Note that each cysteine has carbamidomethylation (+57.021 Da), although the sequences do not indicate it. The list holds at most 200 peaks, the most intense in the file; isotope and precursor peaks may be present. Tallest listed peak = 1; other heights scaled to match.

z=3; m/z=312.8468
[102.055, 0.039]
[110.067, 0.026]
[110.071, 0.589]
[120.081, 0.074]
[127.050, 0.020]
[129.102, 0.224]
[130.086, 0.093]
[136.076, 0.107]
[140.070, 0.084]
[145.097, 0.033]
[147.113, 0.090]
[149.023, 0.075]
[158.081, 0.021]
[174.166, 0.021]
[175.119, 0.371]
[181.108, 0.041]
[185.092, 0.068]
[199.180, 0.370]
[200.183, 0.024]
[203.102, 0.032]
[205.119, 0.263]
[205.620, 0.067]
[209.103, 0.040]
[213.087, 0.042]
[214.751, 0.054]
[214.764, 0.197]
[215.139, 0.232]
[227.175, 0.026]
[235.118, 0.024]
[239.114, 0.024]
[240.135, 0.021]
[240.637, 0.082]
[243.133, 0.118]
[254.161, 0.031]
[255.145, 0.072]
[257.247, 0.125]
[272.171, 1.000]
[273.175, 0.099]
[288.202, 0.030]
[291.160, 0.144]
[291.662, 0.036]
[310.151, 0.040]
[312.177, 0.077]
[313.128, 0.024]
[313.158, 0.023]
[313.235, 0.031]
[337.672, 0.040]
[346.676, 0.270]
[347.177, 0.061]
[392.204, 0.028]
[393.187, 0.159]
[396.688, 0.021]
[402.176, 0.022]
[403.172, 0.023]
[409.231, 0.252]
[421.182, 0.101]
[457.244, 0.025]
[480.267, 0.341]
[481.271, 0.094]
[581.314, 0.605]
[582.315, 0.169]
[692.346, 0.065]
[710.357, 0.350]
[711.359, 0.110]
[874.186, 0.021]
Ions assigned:
175.119: y1 +R
272.171: y2 +P
409.231: y3 +H
205.119: y3++
480.267: y4 +A
240.637: y4++
581.314: y5 +T
291.160: y5++
710.357: y6 +E
227.175: b2 +LI
254.161: y2-H2O
255.145: y2-NH3
392.204: y3-NH3
692.346: y6-H2O
346.676: y6-H2O++
199.180: a2
181.108: int(AH-CO)
209.103: int(AH)
215.139: int(IE-CO)
235.118: int(HP)
243.133: int(IE)
310.151: int(TAH)
102.055: immonium E
110.071: immonium H
200.183: a2 M+1
205.620: y3++ M+1
273.175: y2 M+1
291.662: y5++ M+1
347.177: y6-H2O++ M+1
481.271: y4 M+1
582.315: y5 M+1
711.359: y6 M+1
What it could be: {"LIETAHPR": 0.99}
Mods: none | Chemical formula: C41H69N13O12 | Theoretical neutral mass: 935.5189 Da | Mass error: -0.3 ppm | Intensity explained: 75%

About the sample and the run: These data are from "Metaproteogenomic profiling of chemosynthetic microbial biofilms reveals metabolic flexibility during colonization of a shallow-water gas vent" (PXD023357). The proteins had been digested by trypsin.